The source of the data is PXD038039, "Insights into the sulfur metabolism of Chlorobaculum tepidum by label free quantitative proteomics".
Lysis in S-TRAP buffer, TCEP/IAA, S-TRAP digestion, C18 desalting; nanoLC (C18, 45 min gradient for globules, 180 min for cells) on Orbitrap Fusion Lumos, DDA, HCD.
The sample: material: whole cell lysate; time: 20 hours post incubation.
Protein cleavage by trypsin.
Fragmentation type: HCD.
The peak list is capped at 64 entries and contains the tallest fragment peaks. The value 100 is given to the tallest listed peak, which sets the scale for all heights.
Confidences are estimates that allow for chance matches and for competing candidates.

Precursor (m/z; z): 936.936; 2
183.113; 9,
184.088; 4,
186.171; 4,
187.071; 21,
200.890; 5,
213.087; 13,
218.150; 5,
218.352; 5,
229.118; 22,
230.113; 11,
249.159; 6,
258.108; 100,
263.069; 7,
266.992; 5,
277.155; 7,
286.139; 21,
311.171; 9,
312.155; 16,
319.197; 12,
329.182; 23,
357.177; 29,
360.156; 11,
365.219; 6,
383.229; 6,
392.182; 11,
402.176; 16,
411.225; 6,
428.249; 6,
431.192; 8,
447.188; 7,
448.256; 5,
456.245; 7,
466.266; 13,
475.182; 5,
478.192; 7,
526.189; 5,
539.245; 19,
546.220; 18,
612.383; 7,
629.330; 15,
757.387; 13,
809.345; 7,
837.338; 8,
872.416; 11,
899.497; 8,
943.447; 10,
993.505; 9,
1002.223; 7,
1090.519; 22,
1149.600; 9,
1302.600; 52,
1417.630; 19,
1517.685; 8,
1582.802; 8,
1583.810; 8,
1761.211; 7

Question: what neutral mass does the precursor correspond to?
(m/z − 1.00728) × 2 = 1871.857 Da.

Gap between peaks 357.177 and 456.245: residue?
Difference 99.068, in line with valine (V) (residue mass 99.068).

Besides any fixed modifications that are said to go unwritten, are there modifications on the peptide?
Negative.

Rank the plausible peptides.
AGEVVDPDFADQYFTAK - confident, 99%

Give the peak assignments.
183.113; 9 ?,
184.088; 4 ?,
186.171; 4 ?,
187.071; 21 internal GE,
200.890; 5 ?,
213.087; 13 internal DP,
218.150; 5 y2,
218.352; 5 ?,
229.118; 22 internal EV,
230.113; 11 a3,
249.159; 6 ?,
258.108; 100 b3,
263.069; 7 ?,
266.992; 5 ?,
277.155; 7 ?,
286.139; 21 internal GEV,
311.171; 9 ?,
312.155; 16 internal VDP,
319.197; 12 y3,
329.182; 23 a4,
357.177; 29 b4,
360.156; 11 internal PDF,
365.219; 6 ?,
383.229; 6 ?,
392.182; 11 ?,
402.176; 16 ?,
411.225; 6 internal VVDP,
428.249; 6 a5,
431.192; 8 internal PDFA,
447.188; 7 ?,
448.256; 5 y4-H2O,
456.245; 7 b5,
466.266; 13 y4,
475.182; 5 internal DPDF,
478.192; 7 internal ADQY,
526.189; 5 ?,
539.245; 19 ?,
546.220; 18 internal PDFAD,
612.383; 7 ?,
629.330; 15 y5,
757.387; 13 y6,
809.345; 7 ?,
837.338; 8 ?,
872.416; 11 y7,
899.497; 8 ?,
943.447; 10 y8,
993.505; 9 ?,
1002.223; 7 ?,
1090.519; 22 y9,
1149.600; 9 ?,
1302.600; 52 y11,
1417.630; 19 y12,
1517.685; 8 ?,
1582.802; 8 ?,
1583.810; 8 ?,
1761.211; 7 ?
Apparently also in the isolation window: TYHVTFNPPAVPDKDDLTGEPLVQR (3+), giving b3 402.176, y5 612.383, y8 899.497, y14 1582.802